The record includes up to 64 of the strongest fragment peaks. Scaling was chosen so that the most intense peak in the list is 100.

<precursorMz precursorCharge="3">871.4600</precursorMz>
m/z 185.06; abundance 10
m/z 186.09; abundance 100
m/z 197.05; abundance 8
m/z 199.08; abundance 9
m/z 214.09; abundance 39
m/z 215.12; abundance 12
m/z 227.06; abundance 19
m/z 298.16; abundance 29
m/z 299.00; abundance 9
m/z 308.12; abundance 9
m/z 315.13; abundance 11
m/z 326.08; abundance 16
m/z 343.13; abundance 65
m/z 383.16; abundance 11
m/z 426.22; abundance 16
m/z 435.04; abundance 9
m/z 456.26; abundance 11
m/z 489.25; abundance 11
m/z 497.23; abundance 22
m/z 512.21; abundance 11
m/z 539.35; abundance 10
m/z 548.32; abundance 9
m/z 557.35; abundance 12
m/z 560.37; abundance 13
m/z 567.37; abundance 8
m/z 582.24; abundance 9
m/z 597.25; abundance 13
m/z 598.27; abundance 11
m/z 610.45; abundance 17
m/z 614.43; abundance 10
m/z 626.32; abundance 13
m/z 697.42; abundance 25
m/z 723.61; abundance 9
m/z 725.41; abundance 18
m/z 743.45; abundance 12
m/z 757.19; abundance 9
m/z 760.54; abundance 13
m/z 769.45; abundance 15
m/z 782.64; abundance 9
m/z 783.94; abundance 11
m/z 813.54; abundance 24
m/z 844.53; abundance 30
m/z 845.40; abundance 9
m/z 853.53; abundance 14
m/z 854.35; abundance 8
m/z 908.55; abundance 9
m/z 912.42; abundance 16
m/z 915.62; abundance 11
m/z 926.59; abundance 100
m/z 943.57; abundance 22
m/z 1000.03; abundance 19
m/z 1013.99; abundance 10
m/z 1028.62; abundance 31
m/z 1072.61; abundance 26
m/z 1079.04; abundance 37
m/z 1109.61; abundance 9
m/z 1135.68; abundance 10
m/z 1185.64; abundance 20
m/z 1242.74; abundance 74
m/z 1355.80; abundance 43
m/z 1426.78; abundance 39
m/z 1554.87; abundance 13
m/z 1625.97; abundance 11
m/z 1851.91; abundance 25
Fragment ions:
- 489.25: y5
- 560.37: y6
- 697.42: y7
- 844.53: y8
- 943.57: y9
- 1072.61: y10
- 1185.64: y11
- 1242.74: y12
- 1355.80: y13
- 1426.78: y14
- 1554.87: y15
- 1625.97: y16
- 813.54: y16(2+)
- 1851.91: y18
- 926.59: y18(2+)
- 1000.03: y19(2+)
- 1028.62: y20(2+)
- 1079.04: y21(2+)
- 1135.68: y22(2+)
- 214.09: b2
- 343.13: b3
- 456.26: b4
- 557.35: b5
- 614.43: b6
- 539.35: b5-18
- 743.45: b7-18
- 186.09: a2
- 315.13: a3
- 845.40: y8 13C
Peptide: (+57.02)-GVEITGFPEAQALGLEVFHAGTALK (prob. 0.55)
Measured neutral mass: 2611.358 Da

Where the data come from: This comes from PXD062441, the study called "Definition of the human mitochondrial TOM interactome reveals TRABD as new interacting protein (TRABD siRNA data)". The sample derives from Homo sapiens. The protein sample was treated with trypsin for digestion. The mass spectrometer used was Orbitrap Ascend, with HCD as the fragmentation method. MS2 resolution: low (0.5 m/z tolerance).